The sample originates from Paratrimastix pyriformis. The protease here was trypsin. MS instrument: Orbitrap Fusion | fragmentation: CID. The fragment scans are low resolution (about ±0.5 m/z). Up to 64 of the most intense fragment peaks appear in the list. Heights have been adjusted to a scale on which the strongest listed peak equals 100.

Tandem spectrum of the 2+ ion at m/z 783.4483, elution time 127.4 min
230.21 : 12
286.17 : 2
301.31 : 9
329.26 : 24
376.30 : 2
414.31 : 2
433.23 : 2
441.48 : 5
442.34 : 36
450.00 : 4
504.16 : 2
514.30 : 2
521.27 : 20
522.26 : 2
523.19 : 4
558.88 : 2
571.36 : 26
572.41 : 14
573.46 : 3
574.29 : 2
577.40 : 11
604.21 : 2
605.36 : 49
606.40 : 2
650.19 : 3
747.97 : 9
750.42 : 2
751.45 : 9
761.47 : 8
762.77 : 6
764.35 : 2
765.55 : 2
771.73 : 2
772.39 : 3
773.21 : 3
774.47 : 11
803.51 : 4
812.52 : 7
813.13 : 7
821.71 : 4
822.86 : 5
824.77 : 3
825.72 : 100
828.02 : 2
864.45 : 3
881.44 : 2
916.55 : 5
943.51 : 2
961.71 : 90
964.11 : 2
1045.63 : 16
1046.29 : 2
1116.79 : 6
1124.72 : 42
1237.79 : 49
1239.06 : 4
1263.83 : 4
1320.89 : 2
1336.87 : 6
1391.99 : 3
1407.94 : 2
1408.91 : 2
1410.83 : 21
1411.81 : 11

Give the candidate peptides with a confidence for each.
[TMT6plex]-VLYPTLEAFGAR
Estimated probability: 99%

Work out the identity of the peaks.
y(5) at 521.27, y(8) at 864.45, y(9) at 961.71, y(10) at 1124.72, y(11) at 1237.79, b(1) at 329.26, b(2) at 442.34, b(3) at 605.36, b(5) at 803.51, b(6) at 916.55, b(7) at 1045.63, b(8) at 1116.79, b(9) at 1263.83, b(10) at 1320.89, y(3)-17 at 286.17, y(4)-17 at 433.23, y(9)-18 at 943.51, a(1) at 301.31, a(2) at 414.31, a(3) at 577.40, prec-18^2 at 774.47, y(5) 13C at 522.26, b(3) 13C at 606.40

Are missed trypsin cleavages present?
No, none.

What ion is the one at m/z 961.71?
Assignment for m/z 961.71: y(9), i.e. the last 9 residues (PTLEAFGAR), charge 1+.

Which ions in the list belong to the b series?
b1, b2, b3, b5, b6, b7, b8, b9 and b10.